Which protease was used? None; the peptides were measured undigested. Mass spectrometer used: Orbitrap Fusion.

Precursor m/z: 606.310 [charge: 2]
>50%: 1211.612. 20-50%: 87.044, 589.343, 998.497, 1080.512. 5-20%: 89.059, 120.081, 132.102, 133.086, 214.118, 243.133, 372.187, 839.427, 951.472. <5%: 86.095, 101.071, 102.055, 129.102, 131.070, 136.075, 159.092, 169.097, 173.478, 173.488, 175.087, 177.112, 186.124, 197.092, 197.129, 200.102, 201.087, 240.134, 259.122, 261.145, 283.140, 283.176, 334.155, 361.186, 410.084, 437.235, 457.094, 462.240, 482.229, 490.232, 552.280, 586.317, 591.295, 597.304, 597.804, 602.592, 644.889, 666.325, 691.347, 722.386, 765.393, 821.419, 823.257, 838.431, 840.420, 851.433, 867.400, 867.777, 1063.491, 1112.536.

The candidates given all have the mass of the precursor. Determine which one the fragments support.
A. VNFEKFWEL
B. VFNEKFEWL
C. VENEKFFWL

A; VNFEKFWEL. The b and y ions that match come to 12 for A, 8 for B and 3 for C.

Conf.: almost certain
Peak assignments: 86.095 [imm. L/I]; 102.055 [imm. E]; 120.081 [imm. F]; 132.102 [y1]; 159.092 [imm. W]; 186.124 [a2]; 197.092 [b2-17]; 214.118 [b2]; 243.133 [y2-18]; 261.145 [y2]; 361.186 [b3]; 490.232 [b4]; 552.280 [FEKF internal]; 591.295 [EKFW internal]; 597.304 [precursor-18^2+]; 722.386 [y5]; 765.393 [b6]; 851.433 [y6]; 951.472 [b7]; 998.497 [y7]; 1063.491 [b8-17]; 1080.512 [b8]; 1112.536 [y8]; 1211.612 [precursor]